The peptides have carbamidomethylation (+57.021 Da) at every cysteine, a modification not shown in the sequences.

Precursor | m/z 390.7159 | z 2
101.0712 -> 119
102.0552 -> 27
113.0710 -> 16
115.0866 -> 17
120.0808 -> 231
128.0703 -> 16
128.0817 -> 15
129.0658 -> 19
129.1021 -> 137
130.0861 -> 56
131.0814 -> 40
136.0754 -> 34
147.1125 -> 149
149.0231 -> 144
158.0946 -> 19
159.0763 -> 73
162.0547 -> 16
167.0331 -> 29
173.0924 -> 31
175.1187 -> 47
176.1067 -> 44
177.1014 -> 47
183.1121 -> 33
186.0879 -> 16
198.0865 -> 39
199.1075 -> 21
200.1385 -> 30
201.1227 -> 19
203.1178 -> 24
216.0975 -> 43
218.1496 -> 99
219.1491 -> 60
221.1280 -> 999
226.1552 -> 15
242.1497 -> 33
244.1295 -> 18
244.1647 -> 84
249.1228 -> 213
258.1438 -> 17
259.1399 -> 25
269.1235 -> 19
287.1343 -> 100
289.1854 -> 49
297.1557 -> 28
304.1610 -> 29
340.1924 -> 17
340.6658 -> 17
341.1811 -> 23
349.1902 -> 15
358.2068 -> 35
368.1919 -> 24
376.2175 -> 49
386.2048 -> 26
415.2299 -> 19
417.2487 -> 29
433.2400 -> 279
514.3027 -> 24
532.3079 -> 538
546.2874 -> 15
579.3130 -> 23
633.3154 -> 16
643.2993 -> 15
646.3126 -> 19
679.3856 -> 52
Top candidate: TFVGSAAK
Probability correct: 99%
Calculated monoisotopic mass: 779.4178 Da; Error: -0.6 ppm; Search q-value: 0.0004; Source protein: Uncharacterized protein (AXG93_684s1410, A0A176W8C0); Location: 520-527; Species: Marchantia polymorpha; Observed mass: 779.417 Da; Order not shown by the fragments: none
Peak assignments: 120.0808 imm. F, 129.1021 y1-18, 130.0861 y1-17, 131.0814 internal SA-28, 147.1125 y1, 159.0763 internal SA, 198.0865 internal GSA-18, 200.1385 y2-18, 201.1227 y2-17, 216.0975 internal GSA, 218.1496 y2, 221.1280 a2, 244.1295 internal VGS, 249.1228 b2, 258.1438 y6-17(2+), 287.1343 internal GSAA, 289.1854 y3, 340.1924 y7(2+), 358.2068 y4-18, 376.2175 y4, 415.2299 y5-18, 433.2400 y5, 514.3027 y6-18, 532.3079 y6

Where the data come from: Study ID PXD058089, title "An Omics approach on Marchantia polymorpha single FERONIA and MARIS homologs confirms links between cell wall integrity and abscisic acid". The sample derives from Marchantia polymorpha. Conditions of this sample: run type: fraction series; material: thallus with rhizoids; pooled conditions: Tak-1, Tak-2, Mpfer-1, Mpmri-1; extract: strong cation exchange fractionation; fraction: SCX fraction 5. Protease used: trypsin. The mass spectrometer used was Q Exactive Plus, with HCD as the fragmentation method.